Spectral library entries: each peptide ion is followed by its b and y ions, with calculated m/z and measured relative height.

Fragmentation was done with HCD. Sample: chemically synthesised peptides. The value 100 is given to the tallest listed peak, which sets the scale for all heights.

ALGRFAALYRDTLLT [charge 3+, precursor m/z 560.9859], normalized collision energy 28
#1 120.066	27 (y1+)
#2 233.150	7 (y2+)
#3 560.325	1 (b10++)
#4 617.838	5 (b11++)
#5 668.362	21 (b12++)
#6 687.394	2 (b7+)
#7 724.904	100 (b13++)
#8 748.915	3 (y13++)
#9 781.446	99 (b14++)
#10 881.473	1 (y7+)

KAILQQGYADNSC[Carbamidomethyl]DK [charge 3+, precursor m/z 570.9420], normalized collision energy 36
#1 147.113	16 (y1+)
#2 200.139	5 (b2+)
#3 262.140	22 (y2+)
#4 277.687	14 (b5++)
#5 313.223	32 (b3+)
#6 341.716	5 (b6++)
#7 370.227	8 (b7++)
#8 422.170	34 (y3+)
#9 426.307	51 (b4+)
#10 509.202	41 (y4+)
#11 554.366	33 (b5+)
#12 623.245	54 (y5+)
#13 682.425	7 (b6+)
#14 738.272	70 (y6+)
#15 739.446	40 (b7+)
#16 809.309	100 (y7+)
#17 902.509	10 (b8+)
#18 972.373	17 (y8+)
#19 1029.394	25 (y9+)

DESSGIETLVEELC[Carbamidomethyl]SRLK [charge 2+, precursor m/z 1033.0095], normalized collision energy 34
#1 147.113	7 (y1+)
#2 245.077	45 (b2+)
#3 260.197	5 (y2+)
#4 332.109	22 (b3+)
#5 416.298	8 (y3+)
#6 419.141	3 (b4+)
#7 476.162	35 (b5+)
#8 503.330	19 (y4+)
#9 567.303	2 (y9++)
#10 589.246	20 (b6+)
#11 623.845	4 (y10++)
#12 663.361	39 (y5+)
#13 674.369	11 (y11++)
#14 718.289	9 (b7+)
#15 738.890	18 (y12++)
#16 776.445	36 (y6+)
#17 795.432	7 (y13++)
#18 819.337	12 (b8+)
#19 823.943	12 (y14++)
#20 867.459	14 (y15++)
#21 905.487	48 (y7+)
#22 910.975	20 (y16++)
#23 932.421	7 (b9+)
#24 975.496	8 (y17++)
#25 1031.489	3 (b10+)
#26 1034.530	100 (y8+)
#27 1133.598	87 (y9+)
#28 1246.682	43 (y10+)
#29 1347.730	45 (y11+)
#30 1476.773	26 (y12+)

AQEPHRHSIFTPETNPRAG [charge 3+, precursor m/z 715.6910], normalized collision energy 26
#1 200.103	20 (b2+)
#2 329.146	8 (b3+)
#3 400.230	8 (y4+)
#4 421.212	40 (y8++)
#5 428.712	8 (b7++)
#6 471.736	8 (y9++)
#7 472.228	44 (b8++)
#8 528.770	40 (b9++)
#9 602.305	48 (b10++)
#10 615.321	16 (y6+)
#11 652.828	52 (b11++)
#12 701.355	8 (b12++)
#13 719.358	4 (b6+)
#14 744.363	4 (y7+)
#15 765.876	4 (b13++)
#16 791.908	8 (y14++)
#17 841.416	100 (y8+)
#18 908.964	52 (y16++)
#19 942.464	32 (y9+)
#20 943.449	8 (b8+)
#21 973.485	24 (y17++)
#22 1056.533	4 (b9+)
#23 1089.532	40 (y10+)
#24 1203.602	8 (b10+)
#25 1304.649	8 (b11+)

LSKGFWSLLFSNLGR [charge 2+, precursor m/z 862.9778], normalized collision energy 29
#1 175.119	16 (y1+)
#2 201.123	11 (b2+)
#3 232.140	16 (y2+)
#4 386.240	16 (b4+)
#5 533.308	21 (b5+)
#6 546.299	37 (y5+)
#7 693.368	47 (y6+)
#8 719.388	32 (b6+)
#9 762.920	68 (y13++)
#10 806.452	95 (y7+)
#11 919.536	47 (y8+)
#12 1006.568	100 (y9+)
#13 1032.588	11 (b9+)
#14 1192.647	100 (y10+)
#15 1339.716	32 (y11+)
#16 1396.737	95 (y12+)

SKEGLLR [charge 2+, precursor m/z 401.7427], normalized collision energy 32
#1 175.119	16 (y1+)
#2 216.134	13 (b2+)
#3 288.203	3 (y2+)
#4 345.177	5 (b3+)
#5 358.227	7 (y6++)
#6 401.287	4 (y3+)
#7 458.309	45 (y4+)
#8 587.351	100 (y5+)
#9 715.446	2 (y6+)